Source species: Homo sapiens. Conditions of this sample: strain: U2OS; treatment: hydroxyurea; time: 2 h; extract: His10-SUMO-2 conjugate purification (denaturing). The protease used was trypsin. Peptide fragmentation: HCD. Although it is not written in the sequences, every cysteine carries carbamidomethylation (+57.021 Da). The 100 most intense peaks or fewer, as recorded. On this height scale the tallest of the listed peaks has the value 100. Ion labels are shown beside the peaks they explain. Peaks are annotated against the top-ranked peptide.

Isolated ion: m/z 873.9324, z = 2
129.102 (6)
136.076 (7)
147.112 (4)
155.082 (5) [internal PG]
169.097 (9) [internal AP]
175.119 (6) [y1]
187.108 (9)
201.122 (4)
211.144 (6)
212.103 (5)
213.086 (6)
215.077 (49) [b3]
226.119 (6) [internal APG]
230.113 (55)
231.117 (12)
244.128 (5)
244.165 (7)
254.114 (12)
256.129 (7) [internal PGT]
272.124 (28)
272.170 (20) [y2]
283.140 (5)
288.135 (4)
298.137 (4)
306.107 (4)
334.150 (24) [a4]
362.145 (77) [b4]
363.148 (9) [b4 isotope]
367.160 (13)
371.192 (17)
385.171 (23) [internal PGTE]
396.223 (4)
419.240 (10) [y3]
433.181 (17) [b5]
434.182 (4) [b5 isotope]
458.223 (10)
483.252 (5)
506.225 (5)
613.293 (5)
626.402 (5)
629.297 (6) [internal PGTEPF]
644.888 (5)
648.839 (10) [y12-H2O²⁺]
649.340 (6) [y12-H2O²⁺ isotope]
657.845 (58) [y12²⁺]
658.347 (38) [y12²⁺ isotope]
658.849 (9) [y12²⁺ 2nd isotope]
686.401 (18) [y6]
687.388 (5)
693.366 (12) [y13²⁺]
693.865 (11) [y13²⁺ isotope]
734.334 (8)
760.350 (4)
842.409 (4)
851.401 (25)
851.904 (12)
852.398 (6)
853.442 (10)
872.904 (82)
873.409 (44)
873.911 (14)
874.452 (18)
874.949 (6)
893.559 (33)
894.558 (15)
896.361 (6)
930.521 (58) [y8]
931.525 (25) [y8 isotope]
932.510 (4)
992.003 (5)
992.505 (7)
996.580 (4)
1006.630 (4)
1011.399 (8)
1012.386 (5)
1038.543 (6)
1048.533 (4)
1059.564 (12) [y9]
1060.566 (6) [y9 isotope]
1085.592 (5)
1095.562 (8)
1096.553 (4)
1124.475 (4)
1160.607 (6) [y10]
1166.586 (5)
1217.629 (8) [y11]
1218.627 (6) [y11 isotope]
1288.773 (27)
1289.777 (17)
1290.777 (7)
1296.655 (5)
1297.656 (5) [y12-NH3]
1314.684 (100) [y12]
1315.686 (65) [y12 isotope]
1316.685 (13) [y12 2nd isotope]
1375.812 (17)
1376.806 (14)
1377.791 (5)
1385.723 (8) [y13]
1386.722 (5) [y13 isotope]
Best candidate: [Carbamyl]-GGGFAPGTEPFPGLFPR 0.99
Calculated monoisotopic mass: 1745.8526 Da
Mass error: -1.3 ppm
Explained intensity: 51%
Backbone bonds with an ion: 11 of 16
Organism: Homo sapiens